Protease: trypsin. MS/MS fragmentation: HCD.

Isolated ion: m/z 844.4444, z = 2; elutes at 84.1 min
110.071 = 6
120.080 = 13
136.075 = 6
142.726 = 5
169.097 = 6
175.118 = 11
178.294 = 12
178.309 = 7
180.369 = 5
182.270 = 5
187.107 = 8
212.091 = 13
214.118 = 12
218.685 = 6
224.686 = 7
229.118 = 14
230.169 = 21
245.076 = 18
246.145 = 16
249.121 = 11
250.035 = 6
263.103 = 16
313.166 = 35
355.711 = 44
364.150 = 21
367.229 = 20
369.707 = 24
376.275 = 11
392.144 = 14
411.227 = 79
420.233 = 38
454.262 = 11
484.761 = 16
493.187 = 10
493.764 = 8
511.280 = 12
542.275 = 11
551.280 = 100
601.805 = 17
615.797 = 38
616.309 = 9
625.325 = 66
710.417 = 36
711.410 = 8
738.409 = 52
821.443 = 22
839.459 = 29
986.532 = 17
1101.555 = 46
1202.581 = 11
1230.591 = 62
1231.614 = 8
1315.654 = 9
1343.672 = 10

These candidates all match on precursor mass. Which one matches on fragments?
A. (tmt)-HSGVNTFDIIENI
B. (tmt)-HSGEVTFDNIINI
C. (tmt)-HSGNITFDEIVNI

C

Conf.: confident
Explained peaks: 110.071 is immonium H, 120.080 is immonium F, 214.118 is internal-VN, 229.118 is y2-NH3, 230.169 is tag ion, 245.076 is internal-DE, 246.145 is y2, 263.103 is internal-FD, 364.150 is internal-TFD, 367.229 is b1, 392.144 is internal-FDE, 411.227 is b6-H2O++, 420.233 is b6++, 454.262 is b2, 484.761 is b7-H2O++, 493.764 is b7++, 511.280 is b3, 542.275 is b8-H2O++, 551.280 is b8++, 615.797 is b9++, 625.325 is b4, 710.417 is a5, 738.409 is b5, 821.443 is b6-H2O, 839.459 is b6, 986.532 is b7, 1101.555 is b8, 1230.591 is b9, 1343.672 is b10